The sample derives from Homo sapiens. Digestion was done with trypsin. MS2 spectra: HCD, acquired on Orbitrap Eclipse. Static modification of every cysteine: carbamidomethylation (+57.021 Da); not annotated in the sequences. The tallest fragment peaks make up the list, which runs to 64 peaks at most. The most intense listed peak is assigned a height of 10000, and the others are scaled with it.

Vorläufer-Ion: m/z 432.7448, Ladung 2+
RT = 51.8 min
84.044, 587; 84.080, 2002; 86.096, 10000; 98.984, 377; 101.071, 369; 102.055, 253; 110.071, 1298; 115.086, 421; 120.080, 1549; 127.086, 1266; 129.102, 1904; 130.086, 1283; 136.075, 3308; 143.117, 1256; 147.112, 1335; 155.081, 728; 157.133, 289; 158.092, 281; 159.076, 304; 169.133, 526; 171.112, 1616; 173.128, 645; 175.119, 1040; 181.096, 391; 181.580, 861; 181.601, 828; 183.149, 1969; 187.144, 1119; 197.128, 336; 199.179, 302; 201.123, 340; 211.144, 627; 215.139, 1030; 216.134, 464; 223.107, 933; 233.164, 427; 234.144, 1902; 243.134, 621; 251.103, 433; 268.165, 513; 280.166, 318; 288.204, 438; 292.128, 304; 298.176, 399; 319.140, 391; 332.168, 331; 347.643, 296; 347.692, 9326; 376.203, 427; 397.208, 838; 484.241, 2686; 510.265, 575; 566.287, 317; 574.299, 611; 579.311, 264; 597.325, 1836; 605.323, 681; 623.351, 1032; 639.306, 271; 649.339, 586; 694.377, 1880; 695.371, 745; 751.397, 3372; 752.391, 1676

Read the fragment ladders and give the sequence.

The neutral mass of the precursor (m/z 432.7448, 2+) is 863.475 Da.

y series from the C-terminal end, starting value H2O + H+ (19.018):
y1 147.112: +128.094 = K
y2 234.144: +87.032 = S
y3 397.208: +163.064 = Y
y4 484.241: +87.033 = S
y5 597.325: +113.084 = L/I
y6 694.377: +97.052 = P
y7 751.397: +57.020 = G
Beyond the last y ion, up to the whole peptide (MH+): 113.09 = L/I

b ions, from the N-terminus, starting at a proton (1.007):
b2 171.112: +170.105 = perhaps A + V, or G + L/I (order unknown)
b3 268.165: +97.053 = P

LGPLSYSK, calculated mass 863.475 Da, is the peptide that was matched. The ladders do not distinguish L from I.

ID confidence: secure, 99%
Peak identities:
147.11,y1
234.14,y2
397.21,y3
484.24,y4
597.33,y5
694.38,y6
347.69,y6++
751.40,y7
376.20,y7++
171.11,b2
268.17,b3
129.10,y1-H2O
130.09,y1-NH3
216.13,y2-H2O
579.31,y5-H2O
143.12,a2
127.09,int. GP-CO
155.08,int. GP
173.13,int. LS-CO
183.15,int. PL-CO
201.12,int. LS
211.14,int. PL
223.11,int. SY-CO
251.10,int. SY
280.17,int. PLS-H2O
298.18,int. PLS
84.08,immonium K-NH3
86.10,immonium L/I
136.08,immonium Y